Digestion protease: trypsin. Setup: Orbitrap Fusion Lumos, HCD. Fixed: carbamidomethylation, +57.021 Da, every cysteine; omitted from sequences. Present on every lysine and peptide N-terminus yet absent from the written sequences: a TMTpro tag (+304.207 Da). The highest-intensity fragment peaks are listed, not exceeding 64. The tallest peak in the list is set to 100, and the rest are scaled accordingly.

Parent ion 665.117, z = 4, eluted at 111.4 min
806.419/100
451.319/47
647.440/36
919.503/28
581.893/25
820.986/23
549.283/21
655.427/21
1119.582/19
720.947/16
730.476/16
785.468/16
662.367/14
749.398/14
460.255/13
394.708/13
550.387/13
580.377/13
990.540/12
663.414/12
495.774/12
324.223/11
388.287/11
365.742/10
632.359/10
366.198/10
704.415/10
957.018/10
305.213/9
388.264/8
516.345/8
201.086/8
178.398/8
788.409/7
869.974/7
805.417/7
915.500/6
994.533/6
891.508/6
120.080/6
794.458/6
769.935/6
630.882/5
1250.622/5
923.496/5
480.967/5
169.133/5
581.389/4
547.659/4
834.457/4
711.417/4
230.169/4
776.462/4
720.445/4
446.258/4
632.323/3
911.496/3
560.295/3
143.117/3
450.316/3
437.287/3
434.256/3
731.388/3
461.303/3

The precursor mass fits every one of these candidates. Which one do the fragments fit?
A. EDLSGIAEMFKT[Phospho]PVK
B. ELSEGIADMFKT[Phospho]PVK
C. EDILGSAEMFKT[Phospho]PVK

Which one? A, EDLSGIAEMFKT[Phospho]PVK. Ion types: b and y; matched: 19 for A, 13 for B and 17 for C.

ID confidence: almost certain
Interpreted peaks: b5 at 806.42, y1 at 451.32, y3 at 647.44, b6 at 919.50, y5-H3PO4(2+) at 581.89, y9-H3PO4(2+) at 820.99, b2 at 549.28, y6-H3PO4(2+) at 655.43, b8 at 1119.58, y7-H3PO4(2+) at 720.95, y4-H3PO4 at 730.48, y8-H3PO4(2+) at 785.47, b3 at 662.37, b4 at 749.40, y2 at 550.39, FK internal at 580.38, b7 at 990.54, y3(2+) at 324.22, y4-H3PO4(2+) at 365.74, y6(2+) at 704.42, b12-H3PO4(2+) at 957.02, whole tag at 305.21, AE internal at 201.09, b5-H2O at 788.41, y9(2+) at 869.97, b11(2+) at 915.50, a6 at 891.51, imm. F at 120.08, y7(2+) at 769.94, y5(2+) at 630.88, b9 at 1250.62, y8(2+) at 834.46, MFK internal at 711.42, b1 at 434.26, b4-H2O at 731.39